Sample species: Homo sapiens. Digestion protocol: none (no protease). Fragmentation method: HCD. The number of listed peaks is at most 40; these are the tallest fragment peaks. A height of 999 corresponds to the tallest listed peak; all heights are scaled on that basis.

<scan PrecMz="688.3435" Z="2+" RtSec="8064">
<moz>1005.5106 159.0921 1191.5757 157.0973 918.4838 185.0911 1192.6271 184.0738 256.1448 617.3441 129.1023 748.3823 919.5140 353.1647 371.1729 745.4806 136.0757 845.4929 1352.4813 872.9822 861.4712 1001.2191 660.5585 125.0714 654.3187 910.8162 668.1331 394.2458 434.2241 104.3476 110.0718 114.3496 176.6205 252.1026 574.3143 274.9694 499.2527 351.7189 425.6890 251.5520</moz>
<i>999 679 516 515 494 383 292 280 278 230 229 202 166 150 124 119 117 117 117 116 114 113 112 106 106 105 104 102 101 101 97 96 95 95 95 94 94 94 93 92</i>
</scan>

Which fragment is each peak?
a2 (157.10); W immonium (159.09); b2 (185.09); b3-H2O (353.16); b3 (371.17); y6 (617.34); y7 (748.38); y8 (861.47); y9 (918.48); y10 (1005.51); y11 (1191.58)

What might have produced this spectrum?
SPWSGLMALGNSR (very strong)

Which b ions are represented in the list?
b2 and b3.

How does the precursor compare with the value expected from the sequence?
Calculated m/z: 688.3430; error: +0.7 ppm.